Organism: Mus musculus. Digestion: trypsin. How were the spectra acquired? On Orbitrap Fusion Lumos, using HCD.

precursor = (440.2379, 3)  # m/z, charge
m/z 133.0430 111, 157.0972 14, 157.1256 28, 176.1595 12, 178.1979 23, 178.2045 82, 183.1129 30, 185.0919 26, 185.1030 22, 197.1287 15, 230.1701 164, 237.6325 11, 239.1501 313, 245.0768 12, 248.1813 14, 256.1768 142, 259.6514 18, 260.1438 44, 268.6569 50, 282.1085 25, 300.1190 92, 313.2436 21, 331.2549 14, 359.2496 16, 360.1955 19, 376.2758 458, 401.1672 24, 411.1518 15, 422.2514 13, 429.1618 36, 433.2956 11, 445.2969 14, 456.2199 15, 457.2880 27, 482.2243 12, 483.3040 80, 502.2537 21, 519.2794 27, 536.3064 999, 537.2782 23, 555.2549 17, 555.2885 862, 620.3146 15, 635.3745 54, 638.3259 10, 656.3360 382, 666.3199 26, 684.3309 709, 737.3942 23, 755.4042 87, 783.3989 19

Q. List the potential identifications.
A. VRPSDEVC[Carbamidomethyl]K[TMT6plex] (99%)

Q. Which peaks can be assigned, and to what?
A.
| m/z | ion |
|---|---|
| 133.04 | imm(C(cam)) |
| 157.10 | internal-PS-CO |
| 185.09 | internal-PS |
| 230.17 | tag ion |
| 239.15 | b2-NH3 |
| 245.08 | internal-DE |
| 256.18 | b2 |
| 260.14 | y2-NH3^2 |
| 268.66 | y2^2 |
| 282.11 | internal-PSD-H2O |
| 300.12 | internal-PSD |
| 359.25 | y1-NH3 |
| 376.28 | y1 |
| 422.25 | b4-H2O |
| 429.16 | internal-PSDE |
| 456.22 | internal-RPSD |
| 519.28 | y2-NH3 |
| 536.31 | y2 |
| 537.28 | b5-H2O |
| 555.29 | b5 |
| 635.37 | y3 |
| 656.34 | a6 |
| 666.32 | b6-H2O |
| 684.33 | b6 |
| 755.40 | a7 |
| 783.40 | b7 |

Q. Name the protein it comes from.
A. Cystathionine beta-synthase (Cbs, Q91WT9), residues 469 to 477.

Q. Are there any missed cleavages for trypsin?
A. None present.